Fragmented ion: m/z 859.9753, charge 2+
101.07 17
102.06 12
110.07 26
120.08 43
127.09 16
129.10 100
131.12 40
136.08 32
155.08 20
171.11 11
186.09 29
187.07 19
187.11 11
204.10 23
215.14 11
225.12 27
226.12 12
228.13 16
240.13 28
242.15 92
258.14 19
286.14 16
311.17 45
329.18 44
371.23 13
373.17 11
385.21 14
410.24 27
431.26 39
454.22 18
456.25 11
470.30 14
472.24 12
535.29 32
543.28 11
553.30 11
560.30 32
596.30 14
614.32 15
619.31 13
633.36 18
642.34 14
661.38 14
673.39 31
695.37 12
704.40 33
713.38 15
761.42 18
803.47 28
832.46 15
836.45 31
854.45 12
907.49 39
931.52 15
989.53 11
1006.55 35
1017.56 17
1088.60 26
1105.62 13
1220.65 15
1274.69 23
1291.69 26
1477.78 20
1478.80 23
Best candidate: LQSVADVVAYIEKVQG (confidence 99%)
Elemental formula: C77H127N19O25 | Monoisotopic mass: 1717.9251 Da | Intensity explained: 59% | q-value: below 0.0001 | Protein: Acyl carrier protein (acpP, B2UQS2) | Neutral mass: 1717.936 Da
What each peak is: [(101.07, "Q immonium"), (102.06, "E immonium"), (136.08, "Y immonium"), (171.11, "internal-VA"), (186.09, "y2-H2O"), (187.07, "y2-NH3"), (187.11, "internal-SV"), (204.10, "y2"), (225.12, "b2-NH3"), (228.13, "internal-VQ"), (240.13, "internal-EK-H2O"), (242.15, "b2"), (258.14, "internal-EK"), (286.14, "y3-NH3"), (311.17, "b3-H2O"), (329.18, "b3"), (371.23, "internal-IEK"), (373.17, "internal-SVAD"), (385.21, "internal-VADV"), (410.24, "b4-H2O"), (431.26, "y4"), (543.28, "y5-NH3"), (560.30, "y5"), (596.30, "b6-H2O"), (614.32, "b6"), (673.39, "y6"), (695.37, "b7-H2O"), (713.38, "b7"), (836.45, "y7"), (907.49, "y8"), (989.53, "y9-NH3"), (1006.55, "y9"), (1088.60, "y10-NH3"), (1105.62, "y10"), (1220.65, "y11"), (1291.69, "y12"), (1477.78, "y14")]

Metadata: The material is from Akkermansia muciniphila ATCC BAA-835. Conditions of this sample: strain: MucT (ATCC BAA-835); material: cells; medium: basal medium; treatment: vehicle control; time: 21 h. Proteolytic enzyme: trypsin. For these measurements the instrument was Orbitrap Exploris 480 and fragmentation was done by HCD.